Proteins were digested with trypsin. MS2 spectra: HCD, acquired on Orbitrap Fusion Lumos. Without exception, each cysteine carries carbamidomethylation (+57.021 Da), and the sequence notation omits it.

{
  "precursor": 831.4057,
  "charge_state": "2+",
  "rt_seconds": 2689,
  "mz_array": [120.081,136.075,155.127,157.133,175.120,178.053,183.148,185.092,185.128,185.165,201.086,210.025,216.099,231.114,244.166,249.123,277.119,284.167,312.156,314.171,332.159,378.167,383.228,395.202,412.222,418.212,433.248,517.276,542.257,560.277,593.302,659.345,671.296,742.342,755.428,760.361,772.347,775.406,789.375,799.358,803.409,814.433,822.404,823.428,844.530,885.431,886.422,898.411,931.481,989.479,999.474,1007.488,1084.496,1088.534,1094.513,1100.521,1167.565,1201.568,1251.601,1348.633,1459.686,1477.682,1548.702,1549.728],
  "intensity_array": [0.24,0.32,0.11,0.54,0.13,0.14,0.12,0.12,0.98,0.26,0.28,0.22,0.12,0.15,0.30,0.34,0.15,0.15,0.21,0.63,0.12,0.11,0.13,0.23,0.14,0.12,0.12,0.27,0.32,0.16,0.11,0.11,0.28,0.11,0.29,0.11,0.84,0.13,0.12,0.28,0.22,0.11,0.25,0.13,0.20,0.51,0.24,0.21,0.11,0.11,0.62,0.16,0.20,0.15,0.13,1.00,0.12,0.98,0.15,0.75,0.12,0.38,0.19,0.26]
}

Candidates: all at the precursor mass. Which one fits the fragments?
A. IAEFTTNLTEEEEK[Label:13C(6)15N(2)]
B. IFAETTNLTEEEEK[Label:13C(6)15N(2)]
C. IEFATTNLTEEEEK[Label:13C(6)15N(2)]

Which one? A, IAEFTTNLTEEEEK[Label:13C(6)15N(2)]. For the b and y ions, the match counts are 14 for A, 10 for B and 10 for C.

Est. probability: 0.99
Fragment annotation: 1100.521 y9; 1201.568 y10; 185.128 b2; 772.347 y6; 1348.633 y11; 314.171 b3; 999.474 y8; 157.133 a2; 885.431 y7; 1477.682 y12; 249.123 int FT; 542.257 y4; 671.296 y5; 201.086 int AE; 822.404 prec-H2O²⁺; 120.081 F immonium; 395.202 y3-H2O; 1548.702 y13; 231.114 int FT-H2O; 277.119 int EF; 284.167 y2; 216.099 int TN; 378.167 int EFT; 155.127 y1